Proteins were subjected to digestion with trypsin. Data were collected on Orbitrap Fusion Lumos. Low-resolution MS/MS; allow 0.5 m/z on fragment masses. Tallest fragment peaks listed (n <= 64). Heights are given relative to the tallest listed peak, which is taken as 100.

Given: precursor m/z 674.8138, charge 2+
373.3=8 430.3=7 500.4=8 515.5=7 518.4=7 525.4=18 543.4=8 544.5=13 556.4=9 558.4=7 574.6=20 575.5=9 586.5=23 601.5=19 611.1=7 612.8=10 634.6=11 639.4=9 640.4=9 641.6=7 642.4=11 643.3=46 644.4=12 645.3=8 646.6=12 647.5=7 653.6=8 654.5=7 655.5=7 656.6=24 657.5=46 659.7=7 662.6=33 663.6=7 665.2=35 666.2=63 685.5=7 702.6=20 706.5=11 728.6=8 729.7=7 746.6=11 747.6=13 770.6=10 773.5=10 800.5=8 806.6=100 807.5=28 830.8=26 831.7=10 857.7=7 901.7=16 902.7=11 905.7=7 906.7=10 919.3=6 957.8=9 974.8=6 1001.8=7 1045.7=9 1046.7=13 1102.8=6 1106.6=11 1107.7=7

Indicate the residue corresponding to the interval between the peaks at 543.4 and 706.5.
The spacing of 163.1 matches tyrosine (Y), whose residue mass is 163.1.

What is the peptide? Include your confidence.
IENSVYSFSM[+15.9949]R
Match probability: 98%

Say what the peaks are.
b5-H2O	525.4
b5	543.4
y4	556.4
y5	643.3
y5 iso1	644.4
prec-H2O^2+	666.2
b6	706.5
y6	806.6
y6 iso1	807.5
y7	905.7
y9	1106.6
y9 iso1	1107.7